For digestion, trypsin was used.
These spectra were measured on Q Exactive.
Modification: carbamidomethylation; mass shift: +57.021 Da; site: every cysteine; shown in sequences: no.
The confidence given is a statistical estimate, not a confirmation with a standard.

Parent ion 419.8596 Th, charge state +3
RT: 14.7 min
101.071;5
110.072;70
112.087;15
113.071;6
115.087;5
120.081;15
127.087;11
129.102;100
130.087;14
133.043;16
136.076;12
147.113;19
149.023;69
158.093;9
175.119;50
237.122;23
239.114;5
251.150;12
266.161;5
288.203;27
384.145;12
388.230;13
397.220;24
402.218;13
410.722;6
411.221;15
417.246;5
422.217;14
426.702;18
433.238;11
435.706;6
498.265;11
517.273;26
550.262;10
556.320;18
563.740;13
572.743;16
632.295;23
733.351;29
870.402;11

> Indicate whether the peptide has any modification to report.
Modified: yes (deamidation on N7).

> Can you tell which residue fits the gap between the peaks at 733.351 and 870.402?
The spacing of 137.051 matches histidine (H), whose residue mass is 137.059.

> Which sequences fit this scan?
LGGCHTN[Deamidated]EVNR, probability 98%

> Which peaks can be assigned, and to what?
immonium H 110.07, immonium R-NH3 112.09, immonium C(cam) 133.04, y1-NH3 158.09, y1 175.12, y3 388.23, y7-H2O++ 426.70, y7++ 435.71, y4 517.27, y10-H2O++ 563.74, y10++ 572.74, y5 632.30, y6 733.35, y7 870.40